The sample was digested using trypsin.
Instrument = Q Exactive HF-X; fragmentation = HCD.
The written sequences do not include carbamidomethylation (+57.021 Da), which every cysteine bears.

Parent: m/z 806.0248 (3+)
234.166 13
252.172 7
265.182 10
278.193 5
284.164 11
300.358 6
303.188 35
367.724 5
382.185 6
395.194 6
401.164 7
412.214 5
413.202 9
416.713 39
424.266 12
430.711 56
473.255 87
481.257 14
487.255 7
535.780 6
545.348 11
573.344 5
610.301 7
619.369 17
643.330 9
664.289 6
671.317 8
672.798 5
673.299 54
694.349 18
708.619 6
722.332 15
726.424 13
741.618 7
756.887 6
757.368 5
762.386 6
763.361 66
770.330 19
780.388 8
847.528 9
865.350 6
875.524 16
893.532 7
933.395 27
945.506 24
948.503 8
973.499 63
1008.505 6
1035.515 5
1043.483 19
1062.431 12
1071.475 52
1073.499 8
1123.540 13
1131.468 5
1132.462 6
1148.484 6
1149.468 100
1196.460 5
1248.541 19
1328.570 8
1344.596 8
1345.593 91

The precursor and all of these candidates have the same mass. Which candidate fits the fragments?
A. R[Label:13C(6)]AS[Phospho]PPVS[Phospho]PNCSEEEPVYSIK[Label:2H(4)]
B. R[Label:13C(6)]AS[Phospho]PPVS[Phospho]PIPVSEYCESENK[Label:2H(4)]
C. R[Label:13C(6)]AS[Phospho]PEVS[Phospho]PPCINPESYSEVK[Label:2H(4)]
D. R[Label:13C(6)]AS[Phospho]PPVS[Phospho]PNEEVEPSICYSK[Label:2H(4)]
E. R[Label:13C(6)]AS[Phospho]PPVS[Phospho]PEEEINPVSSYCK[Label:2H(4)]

Choose B, R[Label:13C(6)]AS[Phospho]PPVS[Phospho]PIPVSEYCESENK[Label:2H(4)]. Matched b and y ion counts: 3 for A, 13 for B, 3 for C, 3 for D and 3 for E.

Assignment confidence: 0.99
Marked peaks:
- 265.182: y2
- 481.257: y4
- 610.301: y5
- 770.330: y6
- 933.395: y7
- 1062.431: y8
- 1149.468: y9
- 1248.541: y10
- 1345.593: y11
- 673.299: y11++
- 234.166: b2
- 401.164: b3
- 1071.475: b9
- 1131.468: y9-H2O
- 1328.570: y11-NH3
- 664.289: y11-H2O++
- 303.188: b3-H3PO4
- 763.361: b7-H3PO4
- 382.185: b7-H3PO4++
- 430.711: b8-H3PO4++
- 973.499: b9-H3PO4
- 487.255: b9-H3PO4++
- 535.780: b10-H3PO4++
- 1043.483: a9
- 284.164: int(PVS)
- 413.202: int(PVSE)
- 671.317: int(PPVS[Phospho]PI)
- 1132.462: y9-H2O iso1